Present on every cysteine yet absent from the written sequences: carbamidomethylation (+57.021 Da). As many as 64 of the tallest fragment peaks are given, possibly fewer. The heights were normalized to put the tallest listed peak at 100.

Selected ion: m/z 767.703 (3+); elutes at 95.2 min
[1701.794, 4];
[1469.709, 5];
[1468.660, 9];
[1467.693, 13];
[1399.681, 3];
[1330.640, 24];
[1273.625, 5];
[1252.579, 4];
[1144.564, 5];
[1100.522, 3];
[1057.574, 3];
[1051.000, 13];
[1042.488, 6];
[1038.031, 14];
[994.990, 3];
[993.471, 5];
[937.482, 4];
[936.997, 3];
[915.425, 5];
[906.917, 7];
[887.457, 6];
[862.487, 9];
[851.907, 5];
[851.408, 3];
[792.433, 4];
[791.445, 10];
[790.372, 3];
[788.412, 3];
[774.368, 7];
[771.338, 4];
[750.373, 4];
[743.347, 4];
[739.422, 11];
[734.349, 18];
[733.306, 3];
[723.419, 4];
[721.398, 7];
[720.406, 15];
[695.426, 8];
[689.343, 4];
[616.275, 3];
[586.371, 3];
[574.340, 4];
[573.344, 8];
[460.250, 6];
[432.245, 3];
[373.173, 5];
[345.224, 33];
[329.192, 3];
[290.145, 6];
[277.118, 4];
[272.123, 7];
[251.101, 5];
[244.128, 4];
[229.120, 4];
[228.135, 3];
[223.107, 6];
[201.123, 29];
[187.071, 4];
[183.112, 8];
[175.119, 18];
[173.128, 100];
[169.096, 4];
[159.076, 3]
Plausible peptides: {"TVDGVQSFHGED[-18.0106]GQAAFLDGLR": 0.80, "TVDGVQSFHGE[-18.0106]DGQAAFLDGLR": 0.05}
The doubt is over which residue is modified.
Source protein: 2-ketoacid reductase (ycdW, Q1LS72)
Organism: Cupriavidus metallidurans
Peak labels, taking the likeliest candidate: 173.128 a2; 345.224 y3; 201.123 b2; 1330.640 y13; 175.119 y1; 734.349 y14 2+; 720.406 y6; 1051.000 y20 2+; 1467.693 y14; 791.445 y7; 862.487 y8; 573.344 y5; 183.112 b2-H2O; 272.123 internal VDG; 906.917 y17-NH3 2+; 460.250 y4; 1042.488 y20-NH3 2+; 1273.625 y12; 993.471 y19 2+; 1144.564 y11; 851.907 y16 2+ M+1; 915.425 y17 2+; 373.173 b4; 1701.794 y16; 187.071 internal GE; 229.120 internal LD; 851.408 y16 2+; 159.076 internal GE-CO; 1100.522 y21 2+; 228.135 internal VQ

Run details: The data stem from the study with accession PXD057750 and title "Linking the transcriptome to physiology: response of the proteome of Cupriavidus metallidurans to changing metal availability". Sample from Cupriavidus metallidurans CH34. Sample details: medium: Tris-buffered mineral salt medium with sodium gluconate. Digestion of the proteins employed trypsin. How were the spectra acquired? On Orbitrap Exploris 480, using HCD.